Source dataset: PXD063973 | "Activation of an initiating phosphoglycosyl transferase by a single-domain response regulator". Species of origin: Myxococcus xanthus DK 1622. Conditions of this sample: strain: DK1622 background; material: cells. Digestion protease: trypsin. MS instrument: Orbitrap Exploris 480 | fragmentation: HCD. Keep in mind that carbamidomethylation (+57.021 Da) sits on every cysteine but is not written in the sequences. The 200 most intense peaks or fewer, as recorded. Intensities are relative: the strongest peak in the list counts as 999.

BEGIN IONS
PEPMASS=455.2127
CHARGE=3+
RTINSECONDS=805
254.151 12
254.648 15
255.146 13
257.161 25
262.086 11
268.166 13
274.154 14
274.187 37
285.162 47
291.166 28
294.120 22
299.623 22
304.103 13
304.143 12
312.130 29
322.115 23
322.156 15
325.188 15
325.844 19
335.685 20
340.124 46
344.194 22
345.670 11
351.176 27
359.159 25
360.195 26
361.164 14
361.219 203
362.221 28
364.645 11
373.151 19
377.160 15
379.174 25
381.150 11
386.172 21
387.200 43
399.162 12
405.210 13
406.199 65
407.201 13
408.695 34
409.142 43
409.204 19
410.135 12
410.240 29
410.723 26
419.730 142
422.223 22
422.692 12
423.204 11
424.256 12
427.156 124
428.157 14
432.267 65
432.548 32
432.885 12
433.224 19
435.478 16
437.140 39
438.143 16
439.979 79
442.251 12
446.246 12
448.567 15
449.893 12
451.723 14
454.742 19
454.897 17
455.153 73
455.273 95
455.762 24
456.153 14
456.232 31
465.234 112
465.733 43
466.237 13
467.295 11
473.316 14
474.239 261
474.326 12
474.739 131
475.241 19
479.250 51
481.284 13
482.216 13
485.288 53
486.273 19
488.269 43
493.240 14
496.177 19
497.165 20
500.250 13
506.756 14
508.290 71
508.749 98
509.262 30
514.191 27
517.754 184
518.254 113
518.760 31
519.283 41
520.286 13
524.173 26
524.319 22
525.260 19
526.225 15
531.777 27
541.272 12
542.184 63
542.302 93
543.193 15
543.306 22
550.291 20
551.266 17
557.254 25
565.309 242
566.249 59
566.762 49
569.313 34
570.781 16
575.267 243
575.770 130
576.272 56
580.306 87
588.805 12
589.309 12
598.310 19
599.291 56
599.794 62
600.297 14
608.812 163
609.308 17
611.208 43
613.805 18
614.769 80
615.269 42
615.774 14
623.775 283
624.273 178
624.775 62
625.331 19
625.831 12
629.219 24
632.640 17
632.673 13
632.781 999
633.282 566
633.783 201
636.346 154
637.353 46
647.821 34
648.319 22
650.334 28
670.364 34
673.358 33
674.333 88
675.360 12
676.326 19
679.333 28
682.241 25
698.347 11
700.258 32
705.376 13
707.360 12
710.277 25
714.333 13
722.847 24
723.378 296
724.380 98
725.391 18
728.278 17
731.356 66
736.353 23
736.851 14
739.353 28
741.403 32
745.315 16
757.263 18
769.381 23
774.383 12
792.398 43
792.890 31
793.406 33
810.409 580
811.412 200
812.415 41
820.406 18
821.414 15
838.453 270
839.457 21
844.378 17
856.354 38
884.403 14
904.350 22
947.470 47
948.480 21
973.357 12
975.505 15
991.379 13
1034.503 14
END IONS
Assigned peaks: y4++ (254.648); y2-NH3 (257.161); y5-H2O++ (274.154); y2 (274.187); internal-SHS-H2O (294.120); internal-SHS (312.130); internal-DSH-H2O (322.115); internal-DSH (340.124); y3-NH3 (344.194); y3 (361.219); y3 isotope (362.221); b7++ (364.645); internal-SHSS (399.162); internal-DSHS (427.156); internal-DSHS isotope (428.157); internal-DDSH (455.153); internal-DDSH isotope (456.153); y9-H2O++ (465.234); y9-H2O++ isotope (465.733); y9-H2O++ 2nd isotope (466.237); y9++ (474.239); y9++ isotope (474.739); y9++ 2nd isotope (475.241); y4 (508.290); y10-H2O++ (508.749); y10++ (517.754); y10++ isotope (518.254); y10++ 2nd isotope (518.760); y5 (565.309); y11++ (575.267); y11++ isotope (575.770); y11++ 2nd isotope (576.272); y12-H2O++ (623.775); y12-H2O++ isotope (624.273); y12-H2O++ 2nd isotope (624.775); y12++ (632.781); y12++ isotope (633.282); y12++ 2nd isotope (633.783); y6 (636.346); y6 isotope (637.353); b7-H2O (710.277); y7 (723.378); y7 isotope (724.380); b7 (728.278); y8-H2O (792.398); y8-H2O isotope (793.406); y8 (810.409); y8 isotope (811.412); y8 2nd isotope (812.415); y9 (947.470); y9 isotope (948.480); y10 (1034.503)
Sequence: VDDSHSSAGFSVR
Posterior probability: 0.99
Modified residues: none; Formula: C56H86N18O22; Error: -0.1 ppm; Cleavages seen: 11 of 12
Likely interfering peptide: M(ox)VINMGPSHPATHGTVR, 4+, precursor 455.98. Ions: b3 (360.195); y5 (569.313); y6 (670.364); y7 (741.403); y8 (838.453); y9 (975.505)